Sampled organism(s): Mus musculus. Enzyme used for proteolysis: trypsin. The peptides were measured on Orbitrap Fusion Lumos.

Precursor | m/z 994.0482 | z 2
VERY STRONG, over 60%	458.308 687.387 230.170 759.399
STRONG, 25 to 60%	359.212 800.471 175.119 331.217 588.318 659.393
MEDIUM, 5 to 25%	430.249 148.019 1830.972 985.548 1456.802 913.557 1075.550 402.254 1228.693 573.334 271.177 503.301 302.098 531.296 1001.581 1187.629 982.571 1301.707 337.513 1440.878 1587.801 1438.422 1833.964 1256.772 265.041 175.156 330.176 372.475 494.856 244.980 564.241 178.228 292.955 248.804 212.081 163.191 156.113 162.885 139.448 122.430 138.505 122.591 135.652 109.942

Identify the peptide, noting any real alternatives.
(tmt)-EATGVLLSIDGEDGIIR (very high)

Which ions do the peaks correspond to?
  175.119 y1+
  230.170 cleaved tag
  271.177 y2-NH3+
  302.098 DGE internal
  331.217 a1+
  359.212 b1+
  402.254 a2+
  430.249 b2+
  458.308 y4+
  503.301 a3+
  531.296 b3+
  573.334 y5+
  588.318 b4+
  659.393 a5+
  687.387 b5+
  759.399 y7+
  800.471 b6+
  913.557 b7+
  982.571 b8-H2O+
  1187.629 y11+
  1228.693 b10+
  1456.802 y14+

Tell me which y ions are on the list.
y1, y4, y5, y7, y11 and y14.

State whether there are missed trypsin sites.
No missed sites.